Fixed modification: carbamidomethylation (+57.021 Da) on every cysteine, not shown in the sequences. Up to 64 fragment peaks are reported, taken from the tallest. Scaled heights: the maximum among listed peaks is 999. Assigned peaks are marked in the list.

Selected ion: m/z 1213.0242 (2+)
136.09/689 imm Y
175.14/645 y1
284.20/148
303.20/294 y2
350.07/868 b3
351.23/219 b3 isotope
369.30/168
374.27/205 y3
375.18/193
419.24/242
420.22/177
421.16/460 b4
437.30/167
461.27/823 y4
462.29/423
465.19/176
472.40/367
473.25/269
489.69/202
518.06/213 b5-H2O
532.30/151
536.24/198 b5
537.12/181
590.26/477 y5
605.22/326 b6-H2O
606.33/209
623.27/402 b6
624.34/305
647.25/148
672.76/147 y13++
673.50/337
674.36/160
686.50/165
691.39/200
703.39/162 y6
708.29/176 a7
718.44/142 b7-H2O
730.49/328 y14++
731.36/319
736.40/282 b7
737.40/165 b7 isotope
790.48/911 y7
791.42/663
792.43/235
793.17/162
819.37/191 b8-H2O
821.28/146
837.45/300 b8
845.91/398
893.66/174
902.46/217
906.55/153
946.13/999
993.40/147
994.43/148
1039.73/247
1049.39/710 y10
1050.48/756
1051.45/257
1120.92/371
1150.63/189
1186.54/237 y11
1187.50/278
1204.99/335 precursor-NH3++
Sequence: ADYADSLTEN[+0.9840]GTHGSDSLESAQR
Est. probability: 85%
Modified residues: deamidation on N10 | Monoisotopic mass: 2424.0313 Da | Precursor mass error: +1.0 ppm | Intensity explained: 49% | Cleavages seen: 17 of 22 | Measured neutral mass: 2424.034 Da | Stretches of unproven order: A1-Y3, G11-T12, G14-D16

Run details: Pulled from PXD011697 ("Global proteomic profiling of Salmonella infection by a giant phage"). Taxonomy: Salmonella phage SPN3US. Recorded for this sample: material: cells; medium: M9CA medium with glucose. Digested with trypsin. Acquired on Orbitrap Fusion Lumos. Fragment masses are of low resolution, good to about 0.5 m/z.